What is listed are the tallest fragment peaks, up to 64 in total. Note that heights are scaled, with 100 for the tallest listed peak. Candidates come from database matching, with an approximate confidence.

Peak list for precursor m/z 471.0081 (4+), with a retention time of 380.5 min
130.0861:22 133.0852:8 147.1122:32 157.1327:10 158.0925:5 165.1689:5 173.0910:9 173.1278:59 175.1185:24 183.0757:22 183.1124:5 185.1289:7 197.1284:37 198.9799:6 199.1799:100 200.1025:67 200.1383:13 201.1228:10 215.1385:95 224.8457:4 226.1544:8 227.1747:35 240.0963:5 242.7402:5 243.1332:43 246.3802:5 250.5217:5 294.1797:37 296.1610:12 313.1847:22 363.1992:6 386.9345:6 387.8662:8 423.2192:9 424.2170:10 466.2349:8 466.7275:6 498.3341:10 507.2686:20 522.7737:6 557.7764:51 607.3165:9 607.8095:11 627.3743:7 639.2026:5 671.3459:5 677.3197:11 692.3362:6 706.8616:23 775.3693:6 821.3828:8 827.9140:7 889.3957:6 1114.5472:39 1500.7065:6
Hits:
  LLEIAQVPKDHVDEFK (0.99)
PTMs: none | Formula: C86H137N21O26 | Intensity explained: 40% | Cleavages seen: 9 of 15 | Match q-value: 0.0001 | Precursor neutral mass: 1880.003 Da | Order taken from the database: E3-I4, P8-K9, D10-D13
Peaks accounted for: {"130.0861": "y1-NH3", "147.1122": "y1", "199.1799": "a2", "227.1747": "b2", "294.1797": "y2", "313.1847": "int(IAQ)", "423.2192": "y3", "557.7764": "y9^2", "607.3165": "y10^2", "671.3459": "y11^2", "692.3362": "int(PKDHVD)", "706.8616": "y12^2", "827.9140": "y14^2", "889.3957": "y7", "1114.5472": "y9"}

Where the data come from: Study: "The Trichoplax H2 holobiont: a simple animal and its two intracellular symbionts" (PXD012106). The sample comes from Trichoplax sp. H2. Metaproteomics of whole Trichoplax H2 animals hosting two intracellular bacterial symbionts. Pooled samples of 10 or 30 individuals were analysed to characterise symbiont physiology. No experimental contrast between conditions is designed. Experimental condition: material: whole animals. The proteins had been digested by trypsin. Instrument = Q Exactive; fragmentation = HCD.